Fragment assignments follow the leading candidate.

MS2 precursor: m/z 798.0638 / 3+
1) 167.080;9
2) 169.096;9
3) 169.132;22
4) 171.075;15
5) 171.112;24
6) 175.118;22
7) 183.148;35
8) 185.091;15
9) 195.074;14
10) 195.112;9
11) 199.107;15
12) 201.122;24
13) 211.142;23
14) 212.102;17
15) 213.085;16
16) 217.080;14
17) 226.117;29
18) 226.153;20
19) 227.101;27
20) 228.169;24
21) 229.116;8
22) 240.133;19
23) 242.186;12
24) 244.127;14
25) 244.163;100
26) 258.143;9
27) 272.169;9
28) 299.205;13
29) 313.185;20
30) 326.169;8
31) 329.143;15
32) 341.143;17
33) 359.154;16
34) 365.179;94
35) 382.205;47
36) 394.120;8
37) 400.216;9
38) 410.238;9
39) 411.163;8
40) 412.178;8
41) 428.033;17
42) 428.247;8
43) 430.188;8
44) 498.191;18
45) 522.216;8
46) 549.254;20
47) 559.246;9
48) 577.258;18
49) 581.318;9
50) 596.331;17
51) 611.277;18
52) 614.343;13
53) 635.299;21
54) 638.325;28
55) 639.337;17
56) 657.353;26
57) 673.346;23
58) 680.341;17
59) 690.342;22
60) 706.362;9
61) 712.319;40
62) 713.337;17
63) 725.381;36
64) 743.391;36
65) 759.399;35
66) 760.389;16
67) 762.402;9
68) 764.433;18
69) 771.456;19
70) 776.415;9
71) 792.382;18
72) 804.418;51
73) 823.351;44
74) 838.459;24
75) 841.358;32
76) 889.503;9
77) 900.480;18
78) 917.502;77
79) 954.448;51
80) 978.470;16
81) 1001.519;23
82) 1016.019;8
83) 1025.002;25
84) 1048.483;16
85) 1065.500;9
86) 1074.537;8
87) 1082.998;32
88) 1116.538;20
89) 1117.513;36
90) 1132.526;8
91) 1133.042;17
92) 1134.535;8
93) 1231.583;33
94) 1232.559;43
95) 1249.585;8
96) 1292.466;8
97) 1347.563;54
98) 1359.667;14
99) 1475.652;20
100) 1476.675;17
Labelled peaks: 244.163 is y2 +PK | 411.163 is y3 +S[+79.9663] | 498.191 is y4 +S | 611.277 is y5 +L | 712.319 is y6 +T | 841.358 is y7 +E | 954.448 is y8 +L | 1117.513 is y9 +Y | 1347.563 is y11 +DD | 1475.652 is y12 +K | 1082.998 is y18(2+) | 1132.526 is y19(2+) +V | 228.169 is b2 +KV | 299.205 is b3 +A | 428.247 is b4 +E | 657.353 is b6 +QT | 804.418 is b7 +F | 917.502 is b8 +I | 638.325 is b11(2+) +KDD | 226.153 is y2-18 | 313.185 is y3-98 | 400.216 is y4-98 | 614.343 is y6-98 | 743.391 is y7-98 | 823.351 is y7-18 | 412.178 is y7-18(2+) | 1249.585 is y11-98 | 211.142 is b2-17 | 410.238 is b4-18 | 639.337 is b6-18 | 900.480 is b8-17 | 1074.537 is b19-98(2+) | 889.503 is a8 | 792.382 is parent-17(3+) | 171.112 is int VA | 201.122 is int LS | 242.186 is int IK | 244.127 is int KD | 329.143 is int AEQ | 341.143 is int EQT-18 | 359.154 is int EQT | 394.120 is int DDY | 430.188 is int AEQT | 522.216 is int KDDY
Ranking:
  KVAEQTFIKDDYLETLSS[+79.9663]PK [50%]
  KVAEQTFIKDDYLETISS[+79.9663]PK [50%]
The I/L forms fit the peaks equally well.
Precursor neutral mass: 2391.170 Da

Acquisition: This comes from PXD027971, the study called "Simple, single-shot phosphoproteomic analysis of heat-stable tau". Organisms in this study: Macaca mulatta and Rattus norvegicus. Heat-stable (boiled, high salt, beta-mercaptoethanol) brain lysate; DTT or TCEP reduction, iodoacetamide alkylation, trypsin digestion, C18 desalting; total or TiO2-enriched phosphopeptides; nanoAcquity C18 140 min gradient, Q Exactive Plus, top-20 DDA HCD. The digestion used trypsin.